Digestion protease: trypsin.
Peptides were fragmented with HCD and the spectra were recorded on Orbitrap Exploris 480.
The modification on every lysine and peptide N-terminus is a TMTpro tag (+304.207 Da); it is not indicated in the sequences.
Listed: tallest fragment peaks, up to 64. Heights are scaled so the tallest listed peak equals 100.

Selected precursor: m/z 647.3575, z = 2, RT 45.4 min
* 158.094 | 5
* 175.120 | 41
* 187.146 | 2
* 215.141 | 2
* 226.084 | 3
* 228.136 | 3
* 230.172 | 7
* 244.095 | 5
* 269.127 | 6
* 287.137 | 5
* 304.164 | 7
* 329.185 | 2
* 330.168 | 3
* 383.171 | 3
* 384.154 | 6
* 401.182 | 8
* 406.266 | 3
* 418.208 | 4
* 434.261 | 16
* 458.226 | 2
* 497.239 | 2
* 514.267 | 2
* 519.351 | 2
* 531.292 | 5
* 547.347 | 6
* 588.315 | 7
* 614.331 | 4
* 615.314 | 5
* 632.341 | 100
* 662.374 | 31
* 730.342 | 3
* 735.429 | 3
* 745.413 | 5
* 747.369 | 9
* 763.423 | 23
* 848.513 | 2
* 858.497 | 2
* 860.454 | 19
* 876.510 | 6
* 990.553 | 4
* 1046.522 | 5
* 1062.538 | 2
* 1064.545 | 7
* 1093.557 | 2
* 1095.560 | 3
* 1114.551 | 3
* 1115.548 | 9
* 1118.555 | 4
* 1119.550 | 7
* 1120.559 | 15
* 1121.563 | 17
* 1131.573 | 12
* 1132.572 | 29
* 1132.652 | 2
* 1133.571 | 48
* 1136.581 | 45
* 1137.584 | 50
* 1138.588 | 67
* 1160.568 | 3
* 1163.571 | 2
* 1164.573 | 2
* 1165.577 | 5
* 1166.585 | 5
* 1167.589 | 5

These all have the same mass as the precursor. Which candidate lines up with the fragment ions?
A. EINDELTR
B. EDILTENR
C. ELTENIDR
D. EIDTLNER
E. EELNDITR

EIDTLNER, option D.

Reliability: confident, 99%
Fragment assignments: 175.120 = y1, 304.164 = y2, 418.208 = y3, 531.292 = y4, 632.341 = y5, 747.369 = y6, 860.454 = y7, 434.261 = b1, 547.347 = b2, 662.374 = b3, 763.423 = b4, 876.510 = b5, 990.553 = b6, 158.094 = y1-NH3, 287.137 = y2-NH3, 401.182 = y3-NH3, 514.267 = y4-NH3, 614.331 = y5-H2O, 615.314 = y5-NH3, 730.342 = y6-NH3, 745.413 = b4-H2O, 858.497 = b5-H2O, 406.266 = a1, 519.351 = a2, 735.429 = a4, 848.513 = a5, 187.146 = TL-CO internal, 215.141 = TL internal, 226.084 = NE-H2O internal, 228.136 = LN internal, 244.095 = NE internal, 329.185 = TLN internal, 330.168 = IDT internal, 458.226 = TLNE internal